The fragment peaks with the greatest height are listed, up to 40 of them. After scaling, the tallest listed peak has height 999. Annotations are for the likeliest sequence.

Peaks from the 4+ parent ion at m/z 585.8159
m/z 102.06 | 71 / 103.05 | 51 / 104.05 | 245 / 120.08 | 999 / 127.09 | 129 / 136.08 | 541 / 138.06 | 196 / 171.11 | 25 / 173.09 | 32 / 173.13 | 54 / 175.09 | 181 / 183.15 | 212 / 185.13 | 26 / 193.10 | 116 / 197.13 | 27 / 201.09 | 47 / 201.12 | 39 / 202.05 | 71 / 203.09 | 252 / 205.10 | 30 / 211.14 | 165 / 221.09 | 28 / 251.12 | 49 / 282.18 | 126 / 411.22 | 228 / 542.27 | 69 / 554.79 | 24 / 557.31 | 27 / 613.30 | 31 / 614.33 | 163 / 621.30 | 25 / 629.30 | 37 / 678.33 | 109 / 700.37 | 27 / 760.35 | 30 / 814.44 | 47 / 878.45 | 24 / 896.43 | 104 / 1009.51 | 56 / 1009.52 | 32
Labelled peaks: 621.30 [y5]; 678.33 [y6 +G]; 878.45 [y8 +SI]; 201.12 [b2 +IS]; 896.43 [b9]; 1009.51 [b10 +L]; 554.79 [b11^2 +V]; 557.31 [y5-CH4SO]; 614.33 [y6-CH4SO]; 814.44 [y8-CH4SO]; 173.13 [a2]; 102.06 [imm(E)]; 104.05 [imm(M)]
Candidate: ISGHMLEGALVAGLLSIGAEVM(ox)R (prob. 90%)
Chemical formula: C101H174N28O31S2 | Calculated monoisotopic mass: 2339.2341 Da | Precursor error: +0.2 ppm | Explained intensity: 21% | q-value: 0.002 | Protein match: Phosphoglucosamine mutase (glmM, O34824) | Position in protein: 51-73 | Neutral mass: 2339.234 Da | Stretches of unproven order: I1-S2, G3-A9, A12-L15, S16-I17, A19-R23

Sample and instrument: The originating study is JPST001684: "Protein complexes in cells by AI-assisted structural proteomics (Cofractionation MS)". The sample was obtained from Bacillus subtilis subsp. subtilis str. 168. Conditions of this sample: strain: 168. Proteins were subjected to digestion with trypsin. The instrument was Q Exactive.